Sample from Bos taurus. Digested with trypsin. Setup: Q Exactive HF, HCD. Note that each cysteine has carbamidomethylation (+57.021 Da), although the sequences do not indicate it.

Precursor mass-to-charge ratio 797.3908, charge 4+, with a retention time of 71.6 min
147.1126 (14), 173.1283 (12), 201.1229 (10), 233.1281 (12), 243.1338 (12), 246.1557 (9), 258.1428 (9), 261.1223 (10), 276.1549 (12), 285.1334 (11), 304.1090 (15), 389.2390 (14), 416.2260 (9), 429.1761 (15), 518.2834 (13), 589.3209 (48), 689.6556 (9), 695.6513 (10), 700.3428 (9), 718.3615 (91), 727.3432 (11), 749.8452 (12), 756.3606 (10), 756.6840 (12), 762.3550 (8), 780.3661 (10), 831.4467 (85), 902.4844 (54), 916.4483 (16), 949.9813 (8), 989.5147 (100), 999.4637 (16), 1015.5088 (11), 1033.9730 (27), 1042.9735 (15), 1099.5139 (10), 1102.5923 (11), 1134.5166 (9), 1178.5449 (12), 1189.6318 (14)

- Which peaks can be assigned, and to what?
  y1 +K at 147.11, y2 +E at 276.15, y3 +L at 389.24, y4 +E at 518.28, y5 +A at 589.32, y6 +E at 718.36, y7 +I at 831.45, y7^2 at 416.23, y8 +A at 902.48, y9 +S at 989.51, y10 +L at 1102.59, y11 +S at 1189.63, y18^2 at 1015.51, b2 +KE at 258.14, b13^2 at 749.85, b17^2 at 999.46, b18^2 +S at 1042.97, b18^3 at 695.65, b19^2 +L at 1099.51, b20^3 +S at 762.36, b21^2 +A at 1178.54, y6-18 at 700.34, b18-18^2 at 1033.97, b20-17^2 at 1134.52, int. SL-28 at 173.13, int. SL at 201.12, int. EL at 243.13

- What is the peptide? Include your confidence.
  KEEEGSANRRPEDQELESLSAIEAELEK
Estimated confidence: 0.99

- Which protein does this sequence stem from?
  Chromogranin-A (CHGA, P05059), residues 411 to 438.

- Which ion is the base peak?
  The ion observed at m/z 989.5147 is y9. It represents the last 9 residues (SAIEAELEK), charge 1+.

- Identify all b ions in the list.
  b2, b13, b17, b18, b19, b20 and b21.